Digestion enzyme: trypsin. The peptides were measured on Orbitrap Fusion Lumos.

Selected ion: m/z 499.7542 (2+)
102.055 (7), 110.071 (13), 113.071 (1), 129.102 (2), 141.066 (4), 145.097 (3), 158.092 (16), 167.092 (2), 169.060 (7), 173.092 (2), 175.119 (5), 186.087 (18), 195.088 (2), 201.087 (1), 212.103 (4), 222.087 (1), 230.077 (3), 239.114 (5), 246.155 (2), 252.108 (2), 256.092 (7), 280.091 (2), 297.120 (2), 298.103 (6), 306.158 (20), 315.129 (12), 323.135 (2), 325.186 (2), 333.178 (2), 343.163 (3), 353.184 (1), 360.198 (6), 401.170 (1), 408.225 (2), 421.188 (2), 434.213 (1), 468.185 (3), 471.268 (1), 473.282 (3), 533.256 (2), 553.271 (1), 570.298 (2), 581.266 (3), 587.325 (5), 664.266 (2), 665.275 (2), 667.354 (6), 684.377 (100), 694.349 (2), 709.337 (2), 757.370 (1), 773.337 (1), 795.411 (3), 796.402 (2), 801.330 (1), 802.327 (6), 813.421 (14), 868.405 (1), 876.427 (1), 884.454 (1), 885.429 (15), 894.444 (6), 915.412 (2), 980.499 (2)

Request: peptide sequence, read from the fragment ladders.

The neutral mass calculated from the precursor m/z 499.7542 and charge 2+ is 997.494 Da.

From the C-terminus, the y series, with water plus one proton (19.018) as its origin:
y1 175.119: +156.101 = R
y2 246.155: +71.036 = A
y3 360.198: +114.043 = N
y4 473.282: +113.084 = L/I
y5 587.325: +114.043 = N
y6 684.377: +97.052 = P
y7 813.421: +129.044 = E
y8 884.454: +71.033 = A
MH+ - last y ion: 114.05 = N

With a proton (1.007) as the starting point, the b ladder from the N-terminus reads:
b2 186.087: +185.080 = a gap that could be A + N, or G + Q
b3 315.129: +129.042 = E

So the match is NAEPNINAR, and its mass works out to 997.494 Da. The ladders do not distinguish L from I.

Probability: 0.99
Peak assignments: E immonium 102.055 | a2 158.092 | b2-NH3 169.060 | int AE-CO 173.092 | y1 175.119 | b2 186.087 | int AE 201.087 | int PN 212.103 | y2 246.155 | b3-H2O 297.120 | b3-NH3 298.103 | b3 315.129 | int PNI 325.186 | y3 360.198 | y4 473.282 | y5-NH3 570.298 | y5 587.325 | y6-NH3 667.354 | y6 684.377 | y7-H2O 795.411 | y7 813.421 | y8 884.454